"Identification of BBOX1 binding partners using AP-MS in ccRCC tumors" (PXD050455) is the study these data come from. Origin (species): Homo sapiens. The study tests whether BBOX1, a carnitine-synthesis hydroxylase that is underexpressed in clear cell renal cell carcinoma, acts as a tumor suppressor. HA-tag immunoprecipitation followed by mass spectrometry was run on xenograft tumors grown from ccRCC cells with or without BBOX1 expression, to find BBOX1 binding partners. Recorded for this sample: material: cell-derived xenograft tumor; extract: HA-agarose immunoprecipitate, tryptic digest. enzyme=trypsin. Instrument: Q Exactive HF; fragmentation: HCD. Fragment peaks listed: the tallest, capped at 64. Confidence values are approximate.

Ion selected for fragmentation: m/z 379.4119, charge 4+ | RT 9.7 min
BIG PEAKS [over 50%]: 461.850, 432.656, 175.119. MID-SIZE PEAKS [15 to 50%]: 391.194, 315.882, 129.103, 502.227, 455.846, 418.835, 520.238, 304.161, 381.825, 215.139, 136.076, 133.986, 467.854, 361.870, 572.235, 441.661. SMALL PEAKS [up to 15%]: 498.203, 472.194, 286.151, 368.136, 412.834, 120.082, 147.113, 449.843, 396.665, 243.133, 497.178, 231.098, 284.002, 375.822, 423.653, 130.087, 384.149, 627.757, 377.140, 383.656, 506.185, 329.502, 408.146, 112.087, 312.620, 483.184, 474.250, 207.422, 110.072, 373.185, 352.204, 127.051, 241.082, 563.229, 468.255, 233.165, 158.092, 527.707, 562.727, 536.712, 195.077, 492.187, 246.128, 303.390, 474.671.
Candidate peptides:
  LEEAEKAADESER + a calcium ion in place of two protons (+37.947 Da) (site open), 90%
Precursor neutral mass: 1513.618 Da
Peaks accounted for:
* 112.087 = R-NH3 immonium
* 158.092 = y1-NH3+
* 175.119 = y1+
* 215.139 = a2+
* 243.133 = b2+
* 286.151 = y2-H2O+
* 304.161 = y2+
* 373.185 = y3-H2O+
* 381.825 = y10+++
* 391.194 = y3+
* 408.146 = y7++
* 467.854 = y12+++
* 472.194 = y8++
* 498.203 = b9++
* 502.227 = y4-H2O+
* 520.238 = y4+
* 527.707 = y9-H2O++
* 536.712 = y9++
* 562.727 = b10++
* 563.229 = y10-H2O++
* 572.235 = y10++
* 627.757 = y11-H2O++